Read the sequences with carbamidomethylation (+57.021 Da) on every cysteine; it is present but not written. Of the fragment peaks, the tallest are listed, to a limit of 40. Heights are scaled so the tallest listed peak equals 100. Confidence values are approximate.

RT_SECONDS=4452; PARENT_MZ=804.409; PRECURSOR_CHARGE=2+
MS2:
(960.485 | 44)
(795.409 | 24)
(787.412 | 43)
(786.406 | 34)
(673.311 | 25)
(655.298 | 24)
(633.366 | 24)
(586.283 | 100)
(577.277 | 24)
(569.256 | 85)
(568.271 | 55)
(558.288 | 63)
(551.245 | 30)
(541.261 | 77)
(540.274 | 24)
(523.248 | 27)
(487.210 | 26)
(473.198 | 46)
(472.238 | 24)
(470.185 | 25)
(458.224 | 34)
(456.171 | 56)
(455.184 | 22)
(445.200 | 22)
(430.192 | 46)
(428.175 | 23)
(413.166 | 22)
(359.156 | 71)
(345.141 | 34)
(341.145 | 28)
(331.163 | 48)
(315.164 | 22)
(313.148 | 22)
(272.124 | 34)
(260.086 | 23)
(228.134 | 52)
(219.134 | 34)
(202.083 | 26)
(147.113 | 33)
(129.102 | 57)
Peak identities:
586.283  y10-H2O^2
129.102  y1-H2O
960.485  b8
147.113  y1
633.366  b5
472.238  b8-NH3^2
795.409  prec-H2O^2
Sequences that fit:
1. RYVTLPDDVCLEK (0.90)
Modified residues: only the fixed ones | Molecular formula: C70H114N18O23S | Calculated mass: 1606.8025 Da | Matched intensity: 20% | Organism: Nematostella vectensis | Order not fixed by the main ion series: R1-L5, P6-D8, V9-E12

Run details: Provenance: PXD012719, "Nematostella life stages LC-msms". Sample organism: Nematostella vectensis. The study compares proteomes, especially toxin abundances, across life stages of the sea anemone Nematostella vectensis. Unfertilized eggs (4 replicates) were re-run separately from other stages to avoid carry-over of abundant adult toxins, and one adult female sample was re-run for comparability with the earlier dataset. Digestion of the proteins employed trypsin. Instrument and fragmentation method: Q Exactive, HCD.